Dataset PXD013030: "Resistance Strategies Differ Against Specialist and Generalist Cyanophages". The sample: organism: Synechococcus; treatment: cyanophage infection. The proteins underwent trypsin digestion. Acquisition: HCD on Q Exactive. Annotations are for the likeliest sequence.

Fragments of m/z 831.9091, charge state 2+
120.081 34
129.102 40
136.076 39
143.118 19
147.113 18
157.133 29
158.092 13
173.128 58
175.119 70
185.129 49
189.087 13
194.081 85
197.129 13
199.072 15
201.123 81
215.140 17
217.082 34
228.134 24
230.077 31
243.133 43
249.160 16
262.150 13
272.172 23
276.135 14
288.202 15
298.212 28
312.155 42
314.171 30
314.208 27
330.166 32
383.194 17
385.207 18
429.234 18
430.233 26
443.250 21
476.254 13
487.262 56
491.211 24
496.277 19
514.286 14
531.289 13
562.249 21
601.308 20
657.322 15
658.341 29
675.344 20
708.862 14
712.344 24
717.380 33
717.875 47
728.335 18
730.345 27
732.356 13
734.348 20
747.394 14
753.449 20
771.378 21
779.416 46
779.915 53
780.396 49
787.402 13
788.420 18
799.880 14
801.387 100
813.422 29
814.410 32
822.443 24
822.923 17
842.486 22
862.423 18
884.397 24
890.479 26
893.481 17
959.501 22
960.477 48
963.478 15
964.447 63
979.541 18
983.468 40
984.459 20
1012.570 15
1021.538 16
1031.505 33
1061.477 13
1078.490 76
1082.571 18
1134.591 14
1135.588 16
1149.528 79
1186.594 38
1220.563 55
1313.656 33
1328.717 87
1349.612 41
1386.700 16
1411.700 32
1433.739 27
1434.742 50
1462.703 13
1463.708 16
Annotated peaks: 175.119 -> y1, 487.262 -> y4, 601.308 -> y5, 730.345 -> y6, 801.387 -> y7, 964.447 -> y8, 1078.490 -> y9, 1149.528 -> y10, 1220.563 -> y11, 1349.612 -> y12, 1462.703 -> y13, 201.123 -> b2, 314.208 -> b3, 443.250 -> b4, 514.286 -> b5, 862.423 -> b8, 158.092 -> y1-NH3, 712.344 -> y6-H2O, 496.277 -> b5-H2O, 173.128 -> a2, 314.171 -> internal IEA, 385.207 -> internal IEAA, 136.076 -> imm(Y), 1463.708 -> y13 M+1
Proposed sequence: SIIEAANYAT(fo)NPTNR [90%]
Modified residues: formylation on T10
Explained intensity: 33%
Neutral mass: 1661.804 Da
Residues whose order the peaks leave open: S1-I2, P12-N14